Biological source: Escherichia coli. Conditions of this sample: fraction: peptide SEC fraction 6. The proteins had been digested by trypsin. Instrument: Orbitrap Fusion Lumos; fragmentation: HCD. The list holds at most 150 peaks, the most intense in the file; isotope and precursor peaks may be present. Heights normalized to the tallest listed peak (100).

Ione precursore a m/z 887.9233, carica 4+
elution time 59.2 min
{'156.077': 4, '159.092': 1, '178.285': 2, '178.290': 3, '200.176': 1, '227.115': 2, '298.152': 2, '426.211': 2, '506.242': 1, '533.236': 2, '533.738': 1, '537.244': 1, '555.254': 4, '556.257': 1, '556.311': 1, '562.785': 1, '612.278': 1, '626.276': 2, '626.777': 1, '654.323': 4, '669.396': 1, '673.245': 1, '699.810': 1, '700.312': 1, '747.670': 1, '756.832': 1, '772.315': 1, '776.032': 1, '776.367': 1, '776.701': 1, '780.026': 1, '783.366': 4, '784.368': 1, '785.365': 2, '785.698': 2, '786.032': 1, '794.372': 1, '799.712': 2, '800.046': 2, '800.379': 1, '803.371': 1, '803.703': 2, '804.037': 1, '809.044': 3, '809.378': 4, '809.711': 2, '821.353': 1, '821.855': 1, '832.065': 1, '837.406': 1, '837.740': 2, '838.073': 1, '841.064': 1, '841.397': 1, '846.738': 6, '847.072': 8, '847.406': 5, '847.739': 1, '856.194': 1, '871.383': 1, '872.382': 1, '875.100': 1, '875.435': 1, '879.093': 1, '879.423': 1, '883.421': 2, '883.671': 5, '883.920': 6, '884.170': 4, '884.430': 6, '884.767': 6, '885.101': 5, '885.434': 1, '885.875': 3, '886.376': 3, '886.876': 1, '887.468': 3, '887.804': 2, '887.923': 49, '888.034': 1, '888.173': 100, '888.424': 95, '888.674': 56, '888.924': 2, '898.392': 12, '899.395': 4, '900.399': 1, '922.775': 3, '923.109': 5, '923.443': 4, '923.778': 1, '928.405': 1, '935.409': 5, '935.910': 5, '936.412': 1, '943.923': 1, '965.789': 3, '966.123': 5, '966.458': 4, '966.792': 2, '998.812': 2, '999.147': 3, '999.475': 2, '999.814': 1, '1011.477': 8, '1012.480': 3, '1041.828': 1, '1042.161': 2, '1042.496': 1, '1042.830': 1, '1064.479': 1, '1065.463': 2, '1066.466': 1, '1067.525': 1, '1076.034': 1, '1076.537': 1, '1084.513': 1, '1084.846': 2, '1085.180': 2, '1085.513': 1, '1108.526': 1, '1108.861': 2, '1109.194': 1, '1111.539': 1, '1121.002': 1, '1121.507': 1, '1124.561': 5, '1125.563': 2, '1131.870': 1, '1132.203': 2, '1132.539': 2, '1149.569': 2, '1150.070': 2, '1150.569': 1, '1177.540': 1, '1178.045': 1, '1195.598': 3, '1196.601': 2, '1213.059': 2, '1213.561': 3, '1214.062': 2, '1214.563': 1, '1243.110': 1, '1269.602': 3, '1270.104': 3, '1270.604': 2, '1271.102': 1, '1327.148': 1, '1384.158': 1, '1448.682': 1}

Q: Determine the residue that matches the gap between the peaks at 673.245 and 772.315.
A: gap=99.070; residue=valine (V); residue mass=99.068

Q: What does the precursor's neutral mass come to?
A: In daltons, 3547.664, from (m/z − 1.00728) × 4.

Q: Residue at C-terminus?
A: H, histidine.

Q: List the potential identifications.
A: MSMGHEVVGHWFNEEVKENLALLDEVEQAAH (0.99)

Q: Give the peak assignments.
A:
888.173 → precursor++++ M+1
888.424 → precursor++++ M+2
888.674 → precursor++++ M+3
887.923 → precursor++++
898.392 → y8
1011.477 → y9
847.072 → b22+++ M+1
883.920 → precursor-NH3++++ M+1
846.738 → b22+++
883.671 → precursor-NH3++++
966.123 → b25+++ M+1
847.406 → b22+++ M+2
1124.561 → y10
923.109 → b24+++ M+1
935.409 → b16++
935.910 → b16++ M+1
899.395 → y8 M+1
884.170 → precursor-NH3++++ M+2
555.254 → y5
923.443 → b24+++ M+2
156.077 → y1
654.323 → y6
809.378 → b21+++ M+1
783.366 → y7
966.458 → b25+++ M+2
965.789 → b25+++
1012.480 → y9 M+1
922.775 → b24+++
1270.104 → b22++ M+1
1195.598 → y11
999.147 → b26+++ M+1
809.044 → b21+++
1213.561 → b21++ M+1
885.875 → b15++
886.376 → b15++ M+1
1269.602 → b22++
809.711 → b21+++ M+2
1065.463 → b10
998.812 → b26+++
1042.161 → b27+++ M+1
1125.563 → y10 M+1
883.421 → precursor-H2O++++
999.475 → b26+++ M+2
1270.604 → b22++ M+2
785.365 → b20+++
227.115 → y2
533.236 → b10++
1213.059 → b21++
626.276 → b11++
966.792 → b25+++ M+3
1084.846 → b28+++ M+1
426.211 → y4
1085.180 → b28+++ M+2
298.152 → y3
1149.569 → y20++
1150.070 → y20++ M+1
1196.601 → y11 M+1
1132.203 → b30+++ M+1
785.698 → b20+++ M+1
1214.062 → b21++ M+2
1132.539 → b30+++ M+2
936.412 → b16++ M+2
1042.496 → b27+++ M+2
699.810 → b12++
847.739 → b22+++ M+3
1041.828 → b27+++
871.383 → b8
821.353 → b14++
784.368 → y7 M+1
1042.830 → b27+++ M+3
1076.537 → y19++ M+1
821.855 → b14++ M+1
1085.513 → b28+++ M+3
886.876 → b15++ M+2
1067.525 → y19-NH3++
506.242 → y9++
928.405 → b9
159.092 → immonium W
786.032 → b20+++ M+2
533.738 → b10++ M+1
626.777 → b11++ M+1
1084.513 → b28+++
999.814 → b26+++ M+3
923.778 → b24+++ M+3
756.832 → b13++
1121.002 → b19++
1178.045 → b20++ M+1
1150.569 → y20++ M+2
556.257 → y5 M+1
747.670 → b19+++
1066.466 → b10 M+1
700.312 → b12++ M+1
1177.540 → b20++
673.245 → b6
900.399 → y8 M+2
1271.102 → b22++ M+3
1076.034 → y19++
1214.563 → b21++ M+3
1121.507 → b19++ M+1
772.315 → b7
1131.870 → b30+++
562.785 → y10++
872.382 → b8 M+1
537.244 → y5-H2O

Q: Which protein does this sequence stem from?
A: UPF0231 protein YacL (yacL, P0A8E6), residues 17 to 47.

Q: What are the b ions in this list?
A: b6, b7, b8, b9, b10, b11, b12, b13, b14, b15, b16, b19, b20, b21, b22, b24, b25, b26, b27, b28 and b30.

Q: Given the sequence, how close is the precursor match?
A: A theoretical m/z of 887.9198 puts the error at +4.0 ppm.

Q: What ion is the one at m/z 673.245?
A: Ion: b6. m/z: 673.245. Corresponds to the first 6 residues (MSMGHE), charge 1+.